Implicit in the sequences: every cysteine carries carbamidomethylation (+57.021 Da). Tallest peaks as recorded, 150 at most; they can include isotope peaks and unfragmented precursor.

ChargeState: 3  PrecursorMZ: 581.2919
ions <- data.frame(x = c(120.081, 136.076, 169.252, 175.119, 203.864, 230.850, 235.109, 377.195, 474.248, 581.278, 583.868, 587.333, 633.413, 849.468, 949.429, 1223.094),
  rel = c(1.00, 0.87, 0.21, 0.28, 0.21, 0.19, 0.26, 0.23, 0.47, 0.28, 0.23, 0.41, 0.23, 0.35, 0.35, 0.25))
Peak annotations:
120.08,imm(F)
136.08,imm(Y)
175.12,y1
377.20,y3
474.25,y4
587.33,y5
849.47,y7
Assignment: SDTSQFVQYVLPAMR (prob. 0.90)
Formula: C77H120N20O24S
Mass error: +1.9 ppm
Backbone bonds with an ion: 5 of 14
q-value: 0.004
Precursor neutral mass: 1740.854 Da
Order not fixed by the main ion series: S1-Q8, Y9-V10, A13-M14

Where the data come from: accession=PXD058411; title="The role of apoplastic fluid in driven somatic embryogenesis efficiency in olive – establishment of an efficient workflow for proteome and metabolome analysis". Sample from Olea europaea subsp. europaea. The sample: strain: cultivar Galega vulgar, embryogenic line; material: conditioned culture medium (secretome). The digest was prepared with trypsin. Analysis was carried out on Orbitrap Exploris 240.